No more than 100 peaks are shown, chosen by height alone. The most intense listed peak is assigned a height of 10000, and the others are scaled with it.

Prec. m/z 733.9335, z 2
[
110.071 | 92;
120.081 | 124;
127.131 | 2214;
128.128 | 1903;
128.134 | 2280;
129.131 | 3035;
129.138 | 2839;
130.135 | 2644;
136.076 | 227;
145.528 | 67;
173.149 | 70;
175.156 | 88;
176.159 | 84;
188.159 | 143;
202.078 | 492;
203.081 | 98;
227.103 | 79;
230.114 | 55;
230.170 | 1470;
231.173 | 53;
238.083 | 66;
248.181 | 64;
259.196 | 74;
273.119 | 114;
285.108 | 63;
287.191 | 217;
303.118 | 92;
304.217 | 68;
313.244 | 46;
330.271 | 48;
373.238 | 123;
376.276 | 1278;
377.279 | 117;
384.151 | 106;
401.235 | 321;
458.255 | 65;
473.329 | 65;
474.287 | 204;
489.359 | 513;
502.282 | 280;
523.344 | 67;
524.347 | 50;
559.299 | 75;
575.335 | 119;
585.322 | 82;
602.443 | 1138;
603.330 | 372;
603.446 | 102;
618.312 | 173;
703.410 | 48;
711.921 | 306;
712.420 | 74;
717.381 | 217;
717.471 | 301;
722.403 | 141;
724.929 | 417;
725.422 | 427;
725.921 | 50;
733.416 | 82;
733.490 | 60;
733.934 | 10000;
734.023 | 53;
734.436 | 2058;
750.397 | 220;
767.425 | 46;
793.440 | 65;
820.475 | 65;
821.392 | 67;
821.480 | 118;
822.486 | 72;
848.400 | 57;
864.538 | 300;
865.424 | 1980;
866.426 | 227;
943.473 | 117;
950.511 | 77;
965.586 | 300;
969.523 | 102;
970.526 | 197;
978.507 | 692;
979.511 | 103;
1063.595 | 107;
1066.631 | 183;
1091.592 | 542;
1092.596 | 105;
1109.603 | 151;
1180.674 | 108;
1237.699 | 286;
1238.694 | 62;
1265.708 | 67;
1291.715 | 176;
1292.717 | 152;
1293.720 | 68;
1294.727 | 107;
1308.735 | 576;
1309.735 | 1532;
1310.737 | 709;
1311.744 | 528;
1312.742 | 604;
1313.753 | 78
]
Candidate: [TMT6plex]-GNTTFDLLK[TMT6plex] (0.50); or [TMT6plex]-GNTTFDILK[TMT6plex] (0.50)
The I/L forms fit the peaks equally well.
Peak annotations (best match): 376.276 y1+, 489.359 y2+, 602.443 y3+, 717.471 y4+, 864.538 y5+, 965.586 y6+, 1066.631 y7+, 1180.674 y8+, 287.191 b1+, 401.235 b2+, 502.282 b3+, 603.330 b4+, 750.397 b5+, 865.424 b6+, 978.507 b7+, 1091.592 b8+, 585.322 b4-H2O+, 848.400 b6-NH3+, 259.196 a1+, 373.238 a2+, 474.287 a3+, 575.335 a4+, 722.403 a5+, 950.511 a7+, 1063.595 a8+, 724.929 p-H2O++, 725.422 p-NH3++, 733.934 p++, 120.081 F immonium, 230.170 cleaved tag, 127.131 reporter, 128.128 reporter, 128.134 reporter, 129.131 reporter, 129.138 reporter, 130.135 reporter, 231.173 cleaved tag isotope, 377.279 y1+ isotope, 603.446 y3+ isotope, 725.921 p-NH3++ isotope, 734.436 p++ isotope, 866.426 b6+ isotope, 979.511 b7+ isotope, 1092.596 b8+ isotope

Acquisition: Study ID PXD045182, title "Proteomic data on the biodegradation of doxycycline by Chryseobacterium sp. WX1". This one is from Chryseobacterium sp. P567. The proteins underwent trypsin digestion. These are HCD spectra acquired on Orbitrap Exploris 480.